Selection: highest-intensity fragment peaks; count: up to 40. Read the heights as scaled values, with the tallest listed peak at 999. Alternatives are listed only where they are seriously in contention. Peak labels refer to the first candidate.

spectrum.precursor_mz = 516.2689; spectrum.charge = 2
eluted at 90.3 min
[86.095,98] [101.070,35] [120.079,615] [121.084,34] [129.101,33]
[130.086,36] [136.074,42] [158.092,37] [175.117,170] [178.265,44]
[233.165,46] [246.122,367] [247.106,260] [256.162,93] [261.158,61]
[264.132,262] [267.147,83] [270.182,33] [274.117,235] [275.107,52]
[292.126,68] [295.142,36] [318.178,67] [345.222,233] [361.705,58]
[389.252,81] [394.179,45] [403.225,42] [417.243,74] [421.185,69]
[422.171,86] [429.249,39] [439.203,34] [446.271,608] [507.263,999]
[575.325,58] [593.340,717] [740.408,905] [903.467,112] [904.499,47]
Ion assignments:
mz,ion
507.263,parent-H2O++
740.408,y6
593.340,y5
120.079,Imm-F
446.271,y4
264.132,a2
274.117,b2-H2O
345.222,y3
175.117,y1
903.467,y7
86.095,Imm-L/I
422.171,b3-NH3
267.147,int(FF-CO)
421.185,b3-H2O
292.126,b2
361.705,y6-H2O++
575.325,y5-H2O
275.107,b2-NH3
136.074,Imm-Y
429.249,y4-NH3
158.092,y1-NH3
295.142,int(FF)
101.070,a1
439.203,b3
121.084,Imm-F isotope
Proposed sequence: QYFFTGLR - 99%
Modifications: none
Formula: C50H70N12O12
Calculated mass: 1030.5236 Da
Matched intensity: 81%
Backbone bonds with an ion: 6 of 7
Precursor neutral mass: 1030.523 Da
Peptide ends: one end was not made by the enzyme

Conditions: Conditions of this sample: organism: Saccharomyces cerevisiae. The protein sample was treated with trypsin for digestion. Tandem mass spectra were obtained by HCD.